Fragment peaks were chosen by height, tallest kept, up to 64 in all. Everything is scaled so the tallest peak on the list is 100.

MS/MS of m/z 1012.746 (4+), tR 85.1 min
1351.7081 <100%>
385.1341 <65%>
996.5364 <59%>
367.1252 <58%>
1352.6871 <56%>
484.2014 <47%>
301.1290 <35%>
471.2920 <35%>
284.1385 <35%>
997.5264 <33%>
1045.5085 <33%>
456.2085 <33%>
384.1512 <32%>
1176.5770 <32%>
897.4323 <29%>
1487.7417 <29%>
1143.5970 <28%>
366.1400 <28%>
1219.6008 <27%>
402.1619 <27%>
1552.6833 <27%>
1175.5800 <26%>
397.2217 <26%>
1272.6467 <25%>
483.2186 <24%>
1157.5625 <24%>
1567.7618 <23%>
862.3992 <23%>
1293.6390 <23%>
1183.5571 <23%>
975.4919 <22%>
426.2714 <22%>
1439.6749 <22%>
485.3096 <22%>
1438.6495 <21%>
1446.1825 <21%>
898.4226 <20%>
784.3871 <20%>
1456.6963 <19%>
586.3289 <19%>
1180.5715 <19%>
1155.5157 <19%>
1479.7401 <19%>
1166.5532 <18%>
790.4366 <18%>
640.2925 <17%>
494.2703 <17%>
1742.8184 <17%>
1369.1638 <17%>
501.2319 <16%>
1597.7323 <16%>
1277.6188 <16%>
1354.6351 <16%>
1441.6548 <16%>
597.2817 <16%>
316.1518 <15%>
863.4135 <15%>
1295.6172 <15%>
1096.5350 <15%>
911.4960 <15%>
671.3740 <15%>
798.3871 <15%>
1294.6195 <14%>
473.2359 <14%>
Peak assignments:
* 385.1341 = b4-NH3
* 996.5364 = y9
* 484.2014 = b5-NH3
* 384.1512 = b4-H2O
* 897.4323 = b9-H2O
* 1487.7417 = y13
* 1143.5970 = y10
* 402.1619 = b4
* 1175.5800 = y21²⁺
* 397.2217 = int. PWI
* 1272.6467 = y11
* 483.2186 = b5-H2O
* 1293.6390 = b12-H2O
* 898.4226 = b16²⁺
* 1456.6963 = b13-H2O
* 1180.5715 = b11-H2O
* 640.2925 = int. PVENEA
* 1369.1638 = y24²⁺
* 501.2319 = b5
* 597.2817 = b6-NH3
* 316.1518 = int. SEV
* 1295.6172 = b12-NH3 isotope
* 671.3740 = y6
* 1294.6195 = b12-NH3
* 473.2359 = a5
Possible peptides:
- QGSEVLEATPWIYHSPLAIDTDHSQEFPVENEALPK (prob. 0.90)
Modified residues: none
Molecular formula: C182H271N45O60
Cleavages seen: 10 of 35
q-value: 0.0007
Protein: Uncharacterized protein (IQCN, A0AC11ESG5)
Taxon: Ovis aries
Measured neutral mass: 4046.955 Da
Stretches of unproven order: Q1-E4, L6-I12, Y13-S15, L17-H23, S24-Q25, P28-E30, N31-K36

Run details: Organism of origin: Ovis aries. Label-free shotgun proteomics of sperm from tropically adapted hair rams classified as high or low semen freezability based on the loss of post-thaw motility. Each ram contributed two pooled sperm samples, from odd- and even-numbered collection days, each run in technical duplicate. The aim was to find proteins linked to sperm cryotolerance. Sample conditions: strain: hair sheep. For digestion, trypsin was used. The measurements were made on Q Exactive Plus.